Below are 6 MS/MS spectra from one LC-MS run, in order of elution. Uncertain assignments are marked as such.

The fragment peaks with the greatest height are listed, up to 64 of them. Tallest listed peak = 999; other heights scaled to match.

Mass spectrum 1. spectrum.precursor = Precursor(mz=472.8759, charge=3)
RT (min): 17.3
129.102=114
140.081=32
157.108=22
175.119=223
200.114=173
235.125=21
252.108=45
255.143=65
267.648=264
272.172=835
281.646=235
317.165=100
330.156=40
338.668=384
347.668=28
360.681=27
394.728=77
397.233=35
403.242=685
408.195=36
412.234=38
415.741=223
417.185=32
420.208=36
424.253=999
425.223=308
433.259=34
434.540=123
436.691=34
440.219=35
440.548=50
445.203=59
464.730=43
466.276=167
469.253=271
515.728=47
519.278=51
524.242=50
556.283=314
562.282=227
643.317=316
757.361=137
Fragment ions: nothing assigned
Top hit: none found

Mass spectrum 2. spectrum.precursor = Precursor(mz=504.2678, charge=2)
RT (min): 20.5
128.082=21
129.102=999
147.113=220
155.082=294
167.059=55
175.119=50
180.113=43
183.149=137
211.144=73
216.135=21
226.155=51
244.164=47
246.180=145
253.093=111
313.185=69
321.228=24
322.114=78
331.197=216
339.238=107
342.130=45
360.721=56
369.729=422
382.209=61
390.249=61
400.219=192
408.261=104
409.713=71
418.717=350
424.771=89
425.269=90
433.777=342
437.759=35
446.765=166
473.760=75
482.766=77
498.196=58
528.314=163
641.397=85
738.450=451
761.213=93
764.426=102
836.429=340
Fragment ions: nothing assigned
Top hit: no peptide assigned

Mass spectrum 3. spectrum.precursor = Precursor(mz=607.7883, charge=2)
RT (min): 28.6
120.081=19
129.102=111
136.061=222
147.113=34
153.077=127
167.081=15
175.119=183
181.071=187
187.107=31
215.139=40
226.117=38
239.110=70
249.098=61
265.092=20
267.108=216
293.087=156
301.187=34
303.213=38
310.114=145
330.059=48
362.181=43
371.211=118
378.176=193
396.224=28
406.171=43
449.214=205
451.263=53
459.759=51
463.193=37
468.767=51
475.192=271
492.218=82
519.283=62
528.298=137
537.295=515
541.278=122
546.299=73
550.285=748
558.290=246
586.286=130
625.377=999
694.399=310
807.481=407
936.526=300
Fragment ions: nothing assigned
Top hit: none found

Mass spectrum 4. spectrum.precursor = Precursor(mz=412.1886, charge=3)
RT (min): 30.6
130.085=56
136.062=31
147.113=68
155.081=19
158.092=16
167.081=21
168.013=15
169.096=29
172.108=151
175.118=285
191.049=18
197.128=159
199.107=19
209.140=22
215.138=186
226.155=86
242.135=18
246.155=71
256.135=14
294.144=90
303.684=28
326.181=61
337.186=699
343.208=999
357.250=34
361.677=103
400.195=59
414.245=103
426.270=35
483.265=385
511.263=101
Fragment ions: nothing assigned
Top hit: no reliable match

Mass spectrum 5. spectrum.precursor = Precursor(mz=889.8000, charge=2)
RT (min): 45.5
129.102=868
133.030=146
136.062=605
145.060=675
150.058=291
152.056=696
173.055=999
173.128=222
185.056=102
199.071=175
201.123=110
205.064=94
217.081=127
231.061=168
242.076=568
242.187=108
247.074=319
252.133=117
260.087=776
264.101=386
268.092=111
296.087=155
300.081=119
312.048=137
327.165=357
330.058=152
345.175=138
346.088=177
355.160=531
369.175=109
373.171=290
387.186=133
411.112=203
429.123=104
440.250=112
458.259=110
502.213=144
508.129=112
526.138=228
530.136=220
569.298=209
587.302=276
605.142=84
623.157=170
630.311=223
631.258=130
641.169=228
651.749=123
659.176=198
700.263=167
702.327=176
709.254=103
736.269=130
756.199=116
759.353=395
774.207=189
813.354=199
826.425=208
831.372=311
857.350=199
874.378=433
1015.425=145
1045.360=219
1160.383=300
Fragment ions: nothing assigned
Top hit: no confident match

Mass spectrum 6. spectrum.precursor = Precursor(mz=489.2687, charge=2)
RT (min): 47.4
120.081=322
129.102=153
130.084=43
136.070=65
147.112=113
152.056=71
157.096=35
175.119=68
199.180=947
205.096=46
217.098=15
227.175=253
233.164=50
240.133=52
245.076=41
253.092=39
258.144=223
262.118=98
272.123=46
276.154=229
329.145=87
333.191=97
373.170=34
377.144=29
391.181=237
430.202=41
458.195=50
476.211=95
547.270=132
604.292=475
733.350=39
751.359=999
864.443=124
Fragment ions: nothing assigned
Top hit: unidentified

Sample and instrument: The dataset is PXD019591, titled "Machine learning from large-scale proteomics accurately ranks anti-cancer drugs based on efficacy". The sample comes from Homo sapiens. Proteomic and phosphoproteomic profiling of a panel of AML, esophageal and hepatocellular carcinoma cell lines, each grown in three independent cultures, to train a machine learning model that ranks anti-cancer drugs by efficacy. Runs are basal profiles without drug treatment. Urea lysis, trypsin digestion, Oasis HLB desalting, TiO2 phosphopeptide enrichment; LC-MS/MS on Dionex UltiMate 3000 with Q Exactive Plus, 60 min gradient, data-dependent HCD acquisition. Experimental condition: material: cancer cell line. The digest was prepared with trypsin. Measured on Q Exactive Plus.